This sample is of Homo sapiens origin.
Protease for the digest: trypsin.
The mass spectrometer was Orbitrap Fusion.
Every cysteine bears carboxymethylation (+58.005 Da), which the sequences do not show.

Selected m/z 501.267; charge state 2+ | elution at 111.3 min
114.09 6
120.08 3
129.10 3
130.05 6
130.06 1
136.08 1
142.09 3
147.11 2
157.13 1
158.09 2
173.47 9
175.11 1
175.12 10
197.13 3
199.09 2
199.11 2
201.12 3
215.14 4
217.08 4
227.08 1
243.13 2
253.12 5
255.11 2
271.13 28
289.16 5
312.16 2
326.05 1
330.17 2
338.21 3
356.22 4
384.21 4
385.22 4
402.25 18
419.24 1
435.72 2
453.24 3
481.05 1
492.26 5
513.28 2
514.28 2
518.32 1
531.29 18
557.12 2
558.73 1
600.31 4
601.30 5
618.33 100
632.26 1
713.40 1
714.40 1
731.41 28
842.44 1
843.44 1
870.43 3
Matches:
#1 (fo)-IEISELNR - probable
Mods: formylation on the N-terminus
Formula: C42H72N12O16
Cleavages seen: 7 of 7
Observed mass: 1000.519 Da
Order not shown by the fragments: none
Identified fragments:
- 114.09: a1+
- 142.09: b1+
- 158.09: y1-NH3+
- 175.12: y1+
- 201.12: int(IS)
- 217.08: int(SE)
- 243.13: a2+
- 253.12: b2-H2O+
- 271.13: b2+
- 289.16: y2+
- 312.16: int(EIS-H2O)
- 330.17: int(EIS)
- 356.22: a3+
- 384.21: b3+
- 385.22: y3-NH3+
- 402.25: y3+
- 453.24: b4-H2O+
- 492.26: precursor-H2O++
- 513.28: y4-H2O+
- 531.29: y4+
- 600.31: y5-H2O+
- 601.30: y5-NH3+
- 618.33: y5+
- 713.40: y6-H2O+
- 731.41: y6+
- 842.44: y7-H2O+